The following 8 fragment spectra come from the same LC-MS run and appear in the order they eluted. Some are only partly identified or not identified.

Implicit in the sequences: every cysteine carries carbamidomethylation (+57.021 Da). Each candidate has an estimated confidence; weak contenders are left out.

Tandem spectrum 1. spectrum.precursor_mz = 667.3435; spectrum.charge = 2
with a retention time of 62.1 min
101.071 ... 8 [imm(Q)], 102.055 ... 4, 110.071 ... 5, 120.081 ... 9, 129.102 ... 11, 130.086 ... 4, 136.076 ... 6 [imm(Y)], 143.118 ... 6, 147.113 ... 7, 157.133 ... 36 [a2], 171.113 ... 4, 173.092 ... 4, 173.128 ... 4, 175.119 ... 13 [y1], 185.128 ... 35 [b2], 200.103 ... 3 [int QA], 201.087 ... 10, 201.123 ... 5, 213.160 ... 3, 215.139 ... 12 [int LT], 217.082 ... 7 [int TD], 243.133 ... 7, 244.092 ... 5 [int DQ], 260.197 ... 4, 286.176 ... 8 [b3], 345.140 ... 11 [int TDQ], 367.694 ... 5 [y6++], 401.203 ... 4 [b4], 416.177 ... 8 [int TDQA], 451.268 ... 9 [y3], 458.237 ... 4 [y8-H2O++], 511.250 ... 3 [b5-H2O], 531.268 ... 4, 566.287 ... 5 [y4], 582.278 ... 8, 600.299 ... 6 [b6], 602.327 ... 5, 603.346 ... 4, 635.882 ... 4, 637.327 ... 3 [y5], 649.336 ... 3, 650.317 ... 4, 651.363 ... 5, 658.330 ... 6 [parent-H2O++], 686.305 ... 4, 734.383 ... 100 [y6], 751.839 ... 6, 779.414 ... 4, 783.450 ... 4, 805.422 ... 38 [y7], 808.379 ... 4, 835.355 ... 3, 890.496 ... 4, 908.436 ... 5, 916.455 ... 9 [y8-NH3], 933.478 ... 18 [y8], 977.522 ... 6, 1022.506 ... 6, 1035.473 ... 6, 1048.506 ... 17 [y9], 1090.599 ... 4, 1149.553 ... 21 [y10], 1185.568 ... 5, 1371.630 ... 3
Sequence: ALTDQAPADYIR
How sure: 0.99
Monoisotopic mass: 1332.6674 Da | Share of listed intensity explained: 68% | Neutral mass: 1332.672 Da
Another precursor seems to contribute: LAAEIMDAYNEQGGAYKR, charge 3, m/z 667.32; its peaks: 779.414 y7 | 1022.506 y9 | 1185.568 y10 | 1371.630 y12

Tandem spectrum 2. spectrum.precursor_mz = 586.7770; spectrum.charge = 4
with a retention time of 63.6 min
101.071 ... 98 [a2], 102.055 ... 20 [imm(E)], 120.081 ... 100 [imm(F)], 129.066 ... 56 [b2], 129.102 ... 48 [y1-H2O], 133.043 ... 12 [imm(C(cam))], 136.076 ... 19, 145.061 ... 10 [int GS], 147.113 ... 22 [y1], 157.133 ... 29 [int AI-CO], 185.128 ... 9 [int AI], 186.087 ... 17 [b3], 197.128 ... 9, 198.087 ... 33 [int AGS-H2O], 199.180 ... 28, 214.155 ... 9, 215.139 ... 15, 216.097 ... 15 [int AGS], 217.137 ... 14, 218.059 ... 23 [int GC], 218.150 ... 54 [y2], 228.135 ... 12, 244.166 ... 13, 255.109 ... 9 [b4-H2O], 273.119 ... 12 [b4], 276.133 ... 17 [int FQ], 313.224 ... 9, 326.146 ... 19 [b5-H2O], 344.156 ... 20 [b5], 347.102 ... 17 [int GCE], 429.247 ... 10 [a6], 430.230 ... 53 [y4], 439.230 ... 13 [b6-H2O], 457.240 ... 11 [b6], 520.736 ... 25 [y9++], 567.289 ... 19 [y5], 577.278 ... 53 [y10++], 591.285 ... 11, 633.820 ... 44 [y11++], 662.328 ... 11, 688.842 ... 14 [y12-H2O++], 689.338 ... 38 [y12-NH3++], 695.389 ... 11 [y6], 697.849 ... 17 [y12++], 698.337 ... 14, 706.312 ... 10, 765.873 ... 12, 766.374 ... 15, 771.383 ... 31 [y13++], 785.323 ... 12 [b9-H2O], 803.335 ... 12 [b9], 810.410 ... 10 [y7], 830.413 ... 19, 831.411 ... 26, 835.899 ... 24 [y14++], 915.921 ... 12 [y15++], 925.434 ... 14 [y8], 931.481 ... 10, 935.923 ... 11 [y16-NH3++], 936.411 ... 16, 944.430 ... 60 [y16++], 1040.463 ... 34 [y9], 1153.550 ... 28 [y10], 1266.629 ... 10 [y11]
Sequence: GAGSAIGCEFQILDDDKHPDAK
How sure: 0.99
Monoisotopic mass: 2343.0801 Da | Share of listed intensity explained: 82% | Neutral mass: 2343.079 Da

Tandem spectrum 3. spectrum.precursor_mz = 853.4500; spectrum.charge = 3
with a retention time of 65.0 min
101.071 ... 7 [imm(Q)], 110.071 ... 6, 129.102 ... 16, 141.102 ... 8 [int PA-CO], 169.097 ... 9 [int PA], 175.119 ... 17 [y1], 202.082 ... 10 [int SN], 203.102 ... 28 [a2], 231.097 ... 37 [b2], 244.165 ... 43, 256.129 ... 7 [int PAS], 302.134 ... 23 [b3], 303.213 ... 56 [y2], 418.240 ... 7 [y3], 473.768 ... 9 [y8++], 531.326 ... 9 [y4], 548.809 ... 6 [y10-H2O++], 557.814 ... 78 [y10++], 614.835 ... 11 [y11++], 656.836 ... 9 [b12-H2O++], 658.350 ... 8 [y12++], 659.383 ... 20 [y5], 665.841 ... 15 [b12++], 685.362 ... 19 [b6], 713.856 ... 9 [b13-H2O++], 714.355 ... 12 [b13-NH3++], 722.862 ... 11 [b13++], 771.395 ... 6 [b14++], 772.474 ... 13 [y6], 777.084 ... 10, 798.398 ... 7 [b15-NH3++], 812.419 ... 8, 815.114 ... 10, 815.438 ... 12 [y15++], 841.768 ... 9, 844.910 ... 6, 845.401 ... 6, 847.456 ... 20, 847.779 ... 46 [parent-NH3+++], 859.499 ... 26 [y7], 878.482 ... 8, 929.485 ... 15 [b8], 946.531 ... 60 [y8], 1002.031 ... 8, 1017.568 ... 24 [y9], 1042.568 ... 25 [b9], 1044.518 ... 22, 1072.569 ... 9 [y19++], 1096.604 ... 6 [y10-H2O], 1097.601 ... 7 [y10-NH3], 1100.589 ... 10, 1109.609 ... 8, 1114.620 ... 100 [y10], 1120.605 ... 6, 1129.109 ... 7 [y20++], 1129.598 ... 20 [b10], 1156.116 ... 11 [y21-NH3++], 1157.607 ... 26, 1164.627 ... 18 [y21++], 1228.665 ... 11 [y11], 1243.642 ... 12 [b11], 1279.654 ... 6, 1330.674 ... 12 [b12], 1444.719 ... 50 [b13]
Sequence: TEALNRPFLSNSNPASSLQLDKR
How sure: 0.99
Monoisotopic mass: 2557.3249 Da | Share of listed intensity explained: 80% | Neutral mass: 2557.328 Da

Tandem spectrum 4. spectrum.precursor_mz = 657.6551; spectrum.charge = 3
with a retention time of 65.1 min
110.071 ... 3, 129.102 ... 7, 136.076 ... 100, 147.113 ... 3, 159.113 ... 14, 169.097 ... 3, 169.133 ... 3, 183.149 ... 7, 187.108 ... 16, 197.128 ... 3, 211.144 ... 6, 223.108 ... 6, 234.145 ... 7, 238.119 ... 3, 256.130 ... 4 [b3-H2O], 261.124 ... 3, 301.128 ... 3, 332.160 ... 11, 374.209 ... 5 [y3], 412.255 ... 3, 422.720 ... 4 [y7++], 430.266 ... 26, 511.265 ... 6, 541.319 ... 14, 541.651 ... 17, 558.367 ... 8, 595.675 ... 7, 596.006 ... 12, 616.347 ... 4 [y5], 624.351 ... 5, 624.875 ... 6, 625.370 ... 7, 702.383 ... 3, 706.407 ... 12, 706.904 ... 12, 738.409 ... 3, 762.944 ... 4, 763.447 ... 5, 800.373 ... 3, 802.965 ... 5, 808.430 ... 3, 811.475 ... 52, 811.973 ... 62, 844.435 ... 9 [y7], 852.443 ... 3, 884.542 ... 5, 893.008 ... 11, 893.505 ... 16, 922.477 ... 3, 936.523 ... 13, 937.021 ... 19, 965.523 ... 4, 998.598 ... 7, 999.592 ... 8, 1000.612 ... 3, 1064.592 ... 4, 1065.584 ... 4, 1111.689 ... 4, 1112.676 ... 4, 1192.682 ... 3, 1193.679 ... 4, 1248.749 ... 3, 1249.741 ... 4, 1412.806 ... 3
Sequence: ATTVPVGEDQEPMLEQAR
How sure: 0.60
Neutral mass: 1969.943 Da
Another precursor seems to contribute: VSYPIYHINNIVKPVSK, charge 3, m/z 657.70; its peaks: 147.113 y1 | 187.108 b2 | 234.145 y2 | 430.266 y4 | 998.598 y9 | 1111.689 y10 | 1248.749 y11

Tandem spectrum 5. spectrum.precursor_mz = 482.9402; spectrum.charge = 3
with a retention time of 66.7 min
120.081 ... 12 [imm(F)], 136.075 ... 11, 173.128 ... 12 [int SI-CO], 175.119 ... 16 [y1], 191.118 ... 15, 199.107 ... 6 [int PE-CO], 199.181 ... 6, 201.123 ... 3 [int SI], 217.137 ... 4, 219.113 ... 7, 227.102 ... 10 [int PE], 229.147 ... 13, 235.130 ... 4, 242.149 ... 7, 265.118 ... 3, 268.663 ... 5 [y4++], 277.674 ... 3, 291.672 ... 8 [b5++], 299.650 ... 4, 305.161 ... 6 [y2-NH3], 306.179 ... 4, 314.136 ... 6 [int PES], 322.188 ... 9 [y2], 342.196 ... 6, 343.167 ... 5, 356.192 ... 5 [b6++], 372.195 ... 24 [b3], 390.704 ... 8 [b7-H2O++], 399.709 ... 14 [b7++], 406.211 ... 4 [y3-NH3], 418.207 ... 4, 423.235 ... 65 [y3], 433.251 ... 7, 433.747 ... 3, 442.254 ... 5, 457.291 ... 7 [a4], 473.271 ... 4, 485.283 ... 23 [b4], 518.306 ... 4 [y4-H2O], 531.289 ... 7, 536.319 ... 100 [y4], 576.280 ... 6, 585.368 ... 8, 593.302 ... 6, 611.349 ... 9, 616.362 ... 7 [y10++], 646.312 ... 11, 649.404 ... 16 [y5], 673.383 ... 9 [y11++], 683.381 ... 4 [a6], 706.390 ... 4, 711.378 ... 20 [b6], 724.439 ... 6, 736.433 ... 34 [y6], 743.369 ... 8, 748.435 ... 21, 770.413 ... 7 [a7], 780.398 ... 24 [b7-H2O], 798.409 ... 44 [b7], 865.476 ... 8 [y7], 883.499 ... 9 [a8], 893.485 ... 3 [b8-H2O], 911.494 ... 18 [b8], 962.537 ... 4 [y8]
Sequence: TNRIPESIITFR
How sure: 0.99
Monoisotopic mass: 1445.7991 Da | Share of listed intensity explained: 74% | Neutral mass: 1445.799 Da
Another precursor seems to contribute: QIHVDLPDLNER, charge 3, m/z 483.59; its peaks: 242.149 b2 | 418.207 y3 | 531.289 y4 | 593.302 b5 | 646.312 y5 | 706.390 b6 | 743.369 y6

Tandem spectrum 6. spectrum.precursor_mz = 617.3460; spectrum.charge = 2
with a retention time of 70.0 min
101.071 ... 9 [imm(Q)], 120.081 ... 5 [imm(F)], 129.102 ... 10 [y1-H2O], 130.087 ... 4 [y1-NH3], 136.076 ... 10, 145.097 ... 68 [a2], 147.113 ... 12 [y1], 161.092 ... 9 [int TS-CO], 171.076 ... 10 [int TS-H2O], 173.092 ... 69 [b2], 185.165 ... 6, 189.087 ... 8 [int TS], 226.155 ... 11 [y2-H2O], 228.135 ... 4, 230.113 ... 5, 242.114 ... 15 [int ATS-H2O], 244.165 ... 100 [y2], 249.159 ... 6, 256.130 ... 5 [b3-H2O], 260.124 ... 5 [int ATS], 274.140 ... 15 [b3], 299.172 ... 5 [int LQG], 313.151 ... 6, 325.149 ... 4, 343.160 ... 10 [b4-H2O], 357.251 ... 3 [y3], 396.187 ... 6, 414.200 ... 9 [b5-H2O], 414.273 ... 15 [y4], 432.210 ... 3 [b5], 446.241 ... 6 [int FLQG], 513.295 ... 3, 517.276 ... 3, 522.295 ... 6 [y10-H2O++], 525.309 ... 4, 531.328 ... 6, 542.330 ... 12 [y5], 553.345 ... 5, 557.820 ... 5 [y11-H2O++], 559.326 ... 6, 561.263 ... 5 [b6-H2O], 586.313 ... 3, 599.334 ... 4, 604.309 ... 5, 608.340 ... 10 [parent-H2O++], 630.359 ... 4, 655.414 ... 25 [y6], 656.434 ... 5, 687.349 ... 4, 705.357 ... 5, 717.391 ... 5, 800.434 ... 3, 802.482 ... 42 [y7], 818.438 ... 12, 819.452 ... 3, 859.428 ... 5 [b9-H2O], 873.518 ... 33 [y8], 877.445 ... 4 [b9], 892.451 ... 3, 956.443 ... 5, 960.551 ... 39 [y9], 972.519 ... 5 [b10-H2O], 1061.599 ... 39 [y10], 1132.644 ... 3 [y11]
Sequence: TATSAFLQGIPK
How sure: 0.99
Monoisotopic mass: 1232.6765 Da | Share of listed intensity explained: 83% | Neutral mass: 1232.677 Da

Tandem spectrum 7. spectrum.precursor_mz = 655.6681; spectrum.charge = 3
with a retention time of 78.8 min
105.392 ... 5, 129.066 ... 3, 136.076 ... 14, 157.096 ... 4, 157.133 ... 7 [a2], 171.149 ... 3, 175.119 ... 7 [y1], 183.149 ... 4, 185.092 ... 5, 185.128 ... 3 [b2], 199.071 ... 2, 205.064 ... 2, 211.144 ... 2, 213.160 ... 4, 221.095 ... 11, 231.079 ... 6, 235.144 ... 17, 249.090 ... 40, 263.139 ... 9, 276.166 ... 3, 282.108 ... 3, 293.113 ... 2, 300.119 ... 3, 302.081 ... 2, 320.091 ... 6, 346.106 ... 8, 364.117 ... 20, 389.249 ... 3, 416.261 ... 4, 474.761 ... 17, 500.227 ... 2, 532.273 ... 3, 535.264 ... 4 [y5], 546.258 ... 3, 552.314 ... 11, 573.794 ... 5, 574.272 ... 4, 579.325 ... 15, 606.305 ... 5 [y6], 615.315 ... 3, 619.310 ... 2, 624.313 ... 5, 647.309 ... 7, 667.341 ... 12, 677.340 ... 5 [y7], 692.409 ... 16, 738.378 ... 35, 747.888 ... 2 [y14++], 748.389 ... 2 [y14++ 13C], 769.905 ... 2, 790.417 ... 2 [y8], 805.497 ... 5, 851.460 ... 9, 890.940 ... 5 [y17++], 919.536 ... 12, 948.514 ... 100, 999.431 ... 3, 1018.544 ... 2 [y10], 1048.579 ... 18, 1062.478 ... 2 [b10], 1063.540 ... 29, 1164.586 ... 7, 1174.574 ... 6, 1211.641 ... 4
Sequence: ALDGNPEHIDILAAGTAMR
How sure: 0.90
Monoisotopic mass: 1963.9786 Da | Share of listed intensity explained: 8% | Source protein: 3-phosphoshikimate 1-carboxyvinyltransferase (aroA, A0A6N2VEU9) | Species: Bacteroides intestinalis | Neutral mass: 1963.982 Da
Another precursor seems to contribute: M(+15.99)TDPIADYLTR, charge 2, m/z 656.32; its peaks: 249.090 b2 | 276.166 y2 | 364.117 b3 | 389.249 y3 | 552.314 y4 | 667.341 y5 | 738.378 y6 | 851.460 y7 | 948.514 y8 | 1063.540 y9 | 1164.586 y10

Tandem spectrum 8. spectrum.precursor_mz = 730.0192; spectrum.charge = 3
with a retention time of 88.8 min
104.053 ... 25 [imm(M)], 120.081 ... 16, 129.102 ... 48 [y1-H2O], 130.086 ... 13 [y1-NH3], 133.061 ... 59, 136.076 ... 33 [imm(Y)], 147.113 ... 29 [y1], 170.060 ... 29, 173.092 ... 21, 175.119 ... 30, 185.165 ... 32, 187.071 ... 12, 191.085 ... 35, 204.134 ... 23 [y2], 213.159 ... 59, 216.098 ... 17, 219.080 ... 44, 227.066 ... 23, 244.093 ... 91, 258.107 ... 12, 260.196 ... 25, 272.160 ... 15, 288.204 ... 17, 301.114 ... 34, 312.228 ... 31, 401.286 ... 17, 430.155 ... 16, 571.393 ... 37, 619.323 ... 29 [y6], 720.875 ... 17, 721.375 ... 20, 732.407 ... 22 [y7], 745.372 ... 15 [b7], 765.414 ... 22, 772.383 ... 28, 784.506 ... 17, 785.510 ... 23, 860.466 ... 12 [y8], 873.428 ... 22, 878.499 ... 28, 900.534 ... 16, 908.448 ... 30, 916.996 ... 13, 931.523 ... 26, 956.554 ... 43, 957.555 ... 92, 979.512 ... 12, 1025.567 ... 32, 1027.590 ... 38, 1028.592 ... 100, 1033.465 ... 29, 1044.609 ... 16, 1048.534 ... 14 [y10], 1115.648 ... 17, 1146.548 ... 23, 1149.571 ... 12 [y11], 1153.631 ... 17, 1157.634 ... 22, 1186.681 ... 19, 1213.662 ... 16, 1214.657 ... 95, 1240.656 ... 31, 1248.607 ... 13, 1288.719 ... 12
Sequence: TSEKDLAYMTGMQIGQMVGK
How sure: 0.90
Monoisotopic mass: 2187.0374 Da | Share of listed intensity explained: 15% | Neutral mass: 2187.036 Da
Another precursor seems to contribute: M(+15.99)ASQFLNDLYLK, charge 2, m/z 729.86; its peaks: 219.080 b2 | 260.196 y2 | 765.414 y6 | 878.499 y7 | 1025.567 y8 | 1153.631 y9 | 1240.656 y10

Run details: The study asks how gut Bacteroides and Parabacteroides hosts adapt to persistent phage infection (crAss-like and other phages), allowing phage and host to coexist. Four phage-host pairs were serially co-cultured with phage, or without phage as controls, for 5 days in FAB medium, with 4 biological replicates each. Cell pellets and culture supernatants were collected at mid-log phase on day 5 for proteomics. Digest: trypsin. Acquisition: HCD on Orbitrap Exploris 480.